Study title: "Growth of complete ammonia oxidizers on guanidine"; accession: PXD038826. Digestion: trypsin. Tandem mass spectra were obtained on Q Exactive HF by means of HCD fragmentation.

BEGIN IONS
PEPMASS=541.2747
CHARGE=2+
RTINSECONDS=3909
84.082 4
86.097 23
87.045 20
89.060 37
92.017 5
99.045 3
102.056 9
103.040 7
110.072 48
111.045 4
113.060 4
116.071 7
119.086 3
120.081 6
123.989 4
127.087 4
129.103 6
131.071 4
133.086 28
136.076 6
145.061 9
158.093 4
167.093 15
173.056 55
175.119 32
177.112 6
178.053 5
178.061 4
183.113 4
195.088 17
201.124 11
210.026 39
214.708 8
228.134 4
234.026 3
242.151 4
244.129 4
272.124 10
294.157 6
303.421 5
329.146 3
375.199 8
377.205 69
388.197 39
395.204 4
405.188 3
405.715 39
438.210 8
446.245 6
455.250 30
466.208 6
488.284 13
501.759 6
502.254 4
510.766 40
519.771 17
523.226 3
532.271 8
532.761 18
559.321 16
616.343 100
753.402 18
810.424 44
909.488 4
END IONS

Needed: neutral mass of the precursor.
Using (m/z − 1.00728) × 2, the mass is 1080.535 Da.

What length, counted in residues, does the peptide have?
The peptide is 10 residues long.

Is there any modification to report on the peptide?
Yes. To report: carbamylation on the N-terminus.

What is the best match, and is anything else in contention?
[Carbamyl]-EVGHGALAER (0.90)

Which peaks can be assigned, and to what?
175.12 -> y_1, 375.20 -> y_3, 488.28 -> y_4, 559.32 -> y_5, 616.34 -> y_6, 753.40 -> y_7, 377.21 -> y_7²⁺, 810.42 -> y_8, 405.72 -> y_8²⁺, 909.49 -> y_9, 455.25 -> y_9²⁺, 173.06 -> b_1, 272.12 -> b_2, 329.15 -> b_3, 466.21 -> b_4, 523.23 -> b_5, 158.09 -> y_1-NH3, 446.25 -> y_9-H2O²⁺, 145.06 -> a_1, 244.13 -> a_2, 438.21 -> a_4, 532.27 -> precursor-H2O²⁺, 532.76 -> precursor-NH3²⁺, 167.09 -> internal GH-CO, 195.09 -> internal GH, 242.15 -> internal GAL, 294.16 -> internal VGH, 86.10 -> imm. L/I, 102.06 -> imm. E, 110.07 -> imm. H

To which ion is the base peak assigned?
m/z 616.343 represents y_6, namely the last 6 residues (GALAER), charge 1+.

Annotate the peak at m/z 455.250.
It is y_9²⁺ at m/z 455.250: the last 9 residues (VGHGALAER), charge 2+.

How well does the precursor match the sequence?
theoretical_mz=541.2729; error=+3.3 ppm.

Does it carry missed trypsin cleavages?
None.